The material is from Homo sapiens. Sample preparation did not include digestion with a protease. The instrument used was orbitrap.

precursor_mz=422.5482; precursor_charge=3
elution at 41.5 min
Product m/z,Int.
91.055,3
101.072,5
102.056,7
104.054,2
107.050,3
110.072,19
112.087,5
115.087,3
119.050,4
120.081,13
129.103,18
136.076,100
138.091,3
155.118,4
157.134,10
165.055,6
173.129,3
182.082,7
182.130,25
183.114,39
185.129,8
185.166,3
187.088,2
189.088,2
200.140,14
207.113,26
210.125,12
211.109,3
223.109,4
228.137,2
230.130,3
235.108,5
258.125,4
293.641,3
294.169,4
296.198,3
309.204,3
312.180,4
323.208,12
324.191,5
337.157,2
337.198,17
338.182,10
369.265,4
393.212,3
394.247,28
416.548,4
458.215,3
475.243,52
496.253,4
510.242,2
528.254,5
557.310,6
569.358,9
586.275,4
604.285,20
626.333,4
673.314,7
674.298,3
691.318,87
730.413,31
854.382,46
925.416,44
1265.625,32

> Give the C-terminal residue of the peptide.
Tyrosine, symbol Y.

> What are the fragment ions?
101.072 (a1), 102.056 (imm(E)), 110.072 (imm(H)), 112.087 (imm(R-NH3)), 136.076 (imm(Y)), 157.134 (int(IA-CO)), 182.082 (y1), 185.129 (int(IA)), 200.140 (a2), 207.113 (int(AY-CO)), 210.125 (b2-H2O), 211.109 (b2-NH3), 228.137 (b2), 235.108 (int(AY)), 293.641 (y4-H2O++), 294.169 (int(HR)), 323.208 (b3-H2O), 324.191 (b3-NH3), 337.157 (y5-H2O++), 338.182 (y2), 394.247 (b4-H2O), 416.548 (precursor-H2O+++), 458.215 (y3-NH3), 475.243 (y3), 510.242 (int(SEHR)), 557.310 (b5-H2O), 586.275 (y4-H2O), 604.285 (y4), 674.298 (y5-NH3), 691.318 (y5), 854.382 (y6), 925.416 (y7), 1265.625 (precursor)

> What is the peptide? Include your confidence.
{"QVIAYSEHRY": 0.99}

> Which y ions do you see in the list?
y1, y2, y3, y4, y5, y6 and y7.

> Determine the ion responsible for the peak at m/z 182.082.
mz=182.082; ion=y1; description=the last residue (Y), charge 1+

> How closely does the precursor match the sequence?
A theoretical m/z of 422.5473 puts the error at +2.2 ppm.